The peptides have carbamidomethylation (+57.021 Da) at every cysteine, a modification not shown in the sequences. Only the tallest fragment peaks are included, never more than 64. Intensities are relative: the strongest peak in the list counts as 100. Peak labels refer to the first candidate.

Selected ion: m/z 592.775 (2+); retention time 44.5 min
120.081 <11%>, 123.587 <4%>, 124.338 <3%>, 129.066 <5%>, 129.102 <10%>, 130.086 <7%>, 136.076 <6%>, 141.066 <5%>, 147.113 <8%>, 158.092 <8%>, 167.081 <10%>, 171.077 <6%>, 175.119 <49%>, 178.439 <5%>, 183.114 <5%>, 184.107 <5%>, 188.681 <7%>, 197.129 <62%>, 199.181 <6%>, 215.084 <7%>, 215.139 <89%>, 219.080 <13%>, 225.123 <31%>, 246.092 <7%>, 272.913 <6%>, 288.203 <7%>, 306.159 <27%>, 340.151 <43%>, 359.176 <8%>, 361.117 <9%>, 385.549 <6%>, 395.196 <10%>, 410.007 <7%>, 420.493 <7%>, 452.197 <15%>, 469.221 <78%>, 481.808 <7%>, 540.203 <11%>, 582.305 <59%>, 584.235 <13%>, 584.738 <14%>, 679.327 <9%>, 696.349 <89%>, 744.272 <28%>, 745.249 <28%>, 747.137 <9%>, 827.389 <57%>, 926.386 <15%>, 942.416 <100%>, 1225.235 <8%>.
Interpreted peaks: 175.119 is y1 +R | 306.159 is y2 +M | 469.221 is y3 +Y | 582.305 is y4 +L | 696.349 is y5 +N | 827.389 is y6 +M | 942.416 is y7 +D | 158.092 is y1-NH3 | 452.197 is y3-NH3 | 679.327 is y5-NH3 | 225.123 is b2-H2O | 340.151 is b3-H2O | 215.139 is a2 | 246.092 is internal MN | 359.176 is internal MNL | 361.117 is internal DMN | 136.076 is Y immonium
ID: ELDMNLYMR
Estimated confidence: 0.99
Modified residues: none; Chemical formula: C50H81N13O16S2; Explained intensity: 66%; Bond coverage: 7 of 8; Source protein: Lysine--tRNA ligase (KARS1, Q15046); Location: 289-297; Order not shown by the fragments: E1-L2

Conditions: This sample is of Homo sapiens origin. Dissociation method: HCD.